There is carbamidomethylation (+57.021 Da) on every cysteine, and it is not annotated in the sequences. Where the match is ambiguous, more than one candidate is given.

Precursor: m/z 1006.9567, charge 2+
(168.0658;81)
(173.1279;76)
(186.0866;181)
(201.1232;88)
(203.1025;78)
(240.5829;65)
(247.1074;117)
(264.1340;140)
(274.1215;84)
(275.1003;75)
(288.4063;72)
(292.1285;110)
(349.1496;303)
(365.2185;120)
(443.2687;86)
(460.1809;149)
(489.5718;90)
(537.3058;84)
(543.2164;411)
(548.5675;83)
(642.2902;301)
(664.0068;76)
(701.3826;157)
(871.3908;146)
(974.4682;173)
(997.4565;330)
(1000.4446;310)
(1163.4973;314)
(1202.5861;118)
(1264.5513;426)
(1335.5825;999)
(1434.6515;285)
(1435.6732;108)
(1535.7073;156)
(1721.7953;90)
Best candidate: QYGQTVATYESCSTAAFK as its M+1 isotope (90%)
Calculated mass: 2010.8993 Da
Matched intensity: 67%
Bond coverage: 11 of 17
Taxon: Homo sapiens
Neutral mass: 2011.899 Da (M+1 peak)
Peaks accounted for:
(168.0658;81) = unknown
(173.1279;76) = internal-TV-28
(186.0866;181) = internal-GQ
(201.1232;88) = internal-TV
(203.1025;78) = unknown
(240.5829;65) = unknown
(247.1074;117) = unknown
(264.1340;140) = a2
(274.1215;84) = b2-18
(275.1003;75) = b2-17
(288.4063;72) = unknown
(292.1285;110) = b2
(349.1496;303) = b3
(365.2185;120) = y3
(443.2687;86) = unknown
(460.1809;149) = b4-17
(489.5718;90) = unknown
(537.3058;84) = y5
(543.2164;411) = unknown
(548.5675;83) = unknown
(642.2902;301) = unknown
(664.0068;76) = unknown
(701.3826;157) = unknown
(871.3908;146) = y8
(974.4682;173) = unknown
(997.4565;330) = p-18^2
(1000.4446;310) = y9
(1163.4973;314) = y10
(1202.5861;118) = unknown
(1264.5513;426) = y11
(1335.5825;999) = y12
(1434.6515;285) = y13
(1435.6732;108) = unknown
(1535.7073;156) = y14
(1721.7953;90) = unknown

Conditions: Sample: Homo sapiens. Recorded for this sample: material: colon mucosal biopsy (sigmoid colon); clinical group: healthy; treatment: snap frozen; time: 0 min before stabilization; method: label-free nanoLC-MS/MS, Q Exactive Plus, positive HCD. Protein cleavage by trypsin. The experiment used HCD for fragmentation.